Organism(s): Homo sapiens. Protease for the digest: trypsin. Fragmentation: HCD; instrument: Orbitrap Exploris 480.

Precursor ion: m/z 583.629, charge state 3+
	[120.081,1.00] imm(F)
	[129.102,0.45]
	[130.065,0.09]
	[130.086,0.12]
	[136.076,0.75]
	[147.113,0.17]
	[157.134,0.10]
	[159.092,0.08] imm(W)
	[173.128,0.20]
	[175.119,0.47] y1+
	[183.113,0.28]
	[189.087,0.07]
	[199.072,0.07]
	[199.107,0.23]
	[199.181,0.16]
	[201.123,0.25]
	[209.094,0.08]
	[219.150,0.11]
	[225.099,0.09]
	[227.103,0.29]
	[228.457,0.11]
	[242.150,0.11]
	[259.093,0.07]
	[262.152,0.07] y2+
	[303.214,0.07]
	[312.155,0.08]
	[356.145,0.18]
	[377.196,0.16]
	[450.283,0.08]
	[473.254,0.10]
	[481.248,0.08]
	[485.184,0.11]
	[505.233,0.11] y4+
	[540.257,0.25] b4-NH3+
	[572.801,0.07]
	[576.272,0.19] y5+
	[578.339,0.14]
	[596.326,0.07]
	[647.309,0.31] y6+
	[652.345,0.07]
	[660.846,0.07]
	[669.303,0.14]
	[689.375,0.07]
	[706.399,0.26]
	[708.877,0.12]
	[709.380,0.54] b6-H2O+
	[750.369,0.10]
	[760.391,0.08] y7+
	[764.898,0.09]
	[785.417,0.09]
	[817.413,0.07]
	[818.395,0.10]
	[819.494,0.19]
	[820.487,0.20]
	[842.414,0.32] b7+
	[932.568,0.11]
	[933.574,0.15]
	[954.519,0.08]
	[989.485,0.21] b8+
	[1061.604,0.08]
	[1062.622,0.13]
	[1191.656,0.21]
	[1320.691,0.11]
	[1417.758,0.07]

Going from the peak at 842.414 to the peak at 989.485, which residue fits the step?
A gap of 147.071 fits phenylalanine (F), residue mass 147.068.

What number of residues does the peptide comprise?
Length: 15 residues.

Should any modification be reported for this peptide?
Negative.

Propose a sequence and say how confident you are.
VWDRAVDFLAANESR
P(correct): 99%
Likely also present: LSEPEEELLQQFKR, 3+, precursor 582.64. Ions: b2+ 201.123, y2+ 303.214, y3+ 450.283, y4+ 578.339, y5+ 706.399, y7+ 932.568, y8+ 1061.604